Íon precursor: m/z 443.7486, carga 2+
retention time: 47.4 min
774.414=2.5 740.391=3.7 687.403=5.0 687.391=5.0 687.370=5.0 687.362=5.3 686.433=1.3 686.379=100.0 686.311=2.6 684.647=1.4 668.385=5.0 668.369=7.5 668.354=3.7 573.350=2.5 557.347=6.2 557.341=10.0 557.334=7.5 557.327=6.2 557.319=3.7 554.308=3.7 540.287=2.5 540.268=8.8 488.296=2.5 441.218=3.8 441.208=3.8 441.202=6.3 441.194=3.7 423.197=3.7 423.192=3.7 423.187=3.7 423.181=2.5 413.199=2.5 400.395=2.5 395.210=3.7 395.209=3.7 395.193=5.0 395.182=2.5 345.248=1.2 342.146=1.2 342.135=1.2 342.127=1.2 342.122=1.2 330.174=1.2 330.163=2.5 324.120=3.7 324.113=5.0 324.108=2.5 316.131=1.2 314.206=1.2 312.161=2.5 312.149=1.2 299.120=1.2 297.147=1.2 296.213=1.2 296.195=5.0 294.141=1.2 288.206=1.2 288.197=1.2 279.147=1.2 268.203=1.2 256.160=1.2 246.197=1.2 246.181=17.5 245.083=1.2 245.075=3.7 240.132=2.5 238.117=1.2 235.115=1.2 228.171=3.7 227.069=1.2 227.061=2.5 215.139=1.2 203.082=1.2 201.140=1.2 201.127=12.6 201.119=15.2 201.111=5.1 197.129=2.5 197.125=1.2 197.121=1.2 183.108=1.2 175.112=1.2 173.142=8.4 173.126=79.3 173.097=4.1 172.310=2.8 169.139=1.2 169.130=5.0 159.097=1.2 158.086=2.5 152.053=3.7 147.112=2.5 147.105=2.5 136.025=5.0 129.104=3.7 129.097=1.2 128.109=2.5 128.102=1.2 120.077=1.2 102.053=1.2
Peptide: SIEDPVVK
Confidence in the match: 90%
Also possible: none
Mods: none
Calculated mass: 885.4807 Da
Precursor mass error: +2.1 ppm
Intensity explained: 50%
Bond coverage: 5 of 7
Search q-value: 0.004
Source protein: Photosystem II protein PSBR, chloroplastic (PSBR, A0A2K3DMP5)
Protein's organism: Chlamydomonas reinhardtii
Measured neutral mass: 885.483 Da
Stretches of unproven order: S1-I2, D4-P5
Ion assignments: 147.112 y1, 173.126 a2, 197.129 internal PV, 201.127 b2, 228.171 y2-H2O, 245.075 internal ED, 246.181 y2, 296.195 internal PVV, 312.161 b3-H2O, 324.120 internal EDP-H2O, 330.163 b3, 342.127 internal EDP, 345.248 y3, 441.194 internal EDPV, 557.327 y5, 668.354 y6-H2O, 686.379 y6, 740.391 b7

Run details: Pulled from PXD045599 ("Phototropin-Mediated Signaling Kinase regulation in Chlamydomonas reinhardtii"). Biological source: Chlamydomonas reinhardtii. For digestion, trypsin was used. The mass spectrometer was TripleTOF 5600.